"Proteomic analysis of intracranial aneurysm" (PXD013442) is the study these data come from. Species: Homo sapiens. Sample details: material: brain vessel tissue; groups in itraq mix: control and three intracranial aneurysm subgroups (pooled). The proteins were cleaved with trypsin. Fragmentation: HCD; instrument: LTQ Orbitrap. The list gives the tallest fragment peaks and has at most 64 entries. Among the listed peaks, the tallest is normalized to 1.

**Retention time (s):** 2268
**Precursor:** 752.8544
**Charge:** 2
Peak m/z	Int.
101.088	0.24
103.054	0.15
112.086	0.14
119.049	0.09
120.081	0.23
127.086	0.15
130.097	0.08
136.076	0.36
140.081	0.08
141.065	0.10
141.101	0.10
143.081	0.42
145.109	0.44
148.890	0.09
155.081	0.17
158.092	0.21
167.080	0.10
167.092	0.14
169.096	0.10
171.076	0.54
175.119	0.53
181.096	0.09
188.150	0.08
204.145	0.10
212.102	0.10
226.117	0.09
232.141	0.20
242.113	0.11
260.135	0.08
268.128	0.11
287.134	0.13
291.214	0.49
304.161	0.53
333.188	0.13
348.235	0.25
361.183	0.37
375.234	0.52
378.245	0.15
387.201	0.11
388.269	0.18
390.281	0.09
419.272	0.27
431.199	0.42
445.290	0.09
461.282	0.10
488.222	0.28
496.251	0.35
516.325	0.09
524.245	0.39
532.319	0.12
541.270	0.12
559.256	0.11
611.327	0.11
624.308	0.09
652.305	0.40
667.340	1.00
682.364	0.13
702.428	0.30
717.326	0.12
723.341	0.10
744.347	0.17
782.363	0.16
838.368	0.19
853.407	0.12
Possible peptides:
1) (+144.10)-SEYQADYESLR (high)
Mods: an iTRAQ 4-plex tag on the N-terminus | Theoretical neutral mass: 1503.6963 Da | Precursor error: -1.4 ppm | Share of listed intensity explained: 44% | Source protein: Apolipoprotein B-100 (APOB, P04114) | Location: 1600-1610 | Species: Homo sapiens
Peaks accounted for:
m/z 112.09: immonium R-NH3
m/z 136.08: immonium Y
m/z 145.11: cleaved tag
m/z 158.09: y1-NH3
m/z 175.12: y1
m/z 204.15: a1
m/z 232.14: b1
m/z 333.19: a2
m/z 361.18: b2
m/z 375.23: y3
m/z 496.25: a3
m/z 524.25: b3
m/z 624.31: a4
m/z 652.31: b4
m/z 667.34: y5
m/z 723.34: b5
m/z 744.35: precursor-NH3^2+
m/z 782.36: y6
m/z 838.37: b6
m/z 853.41: y7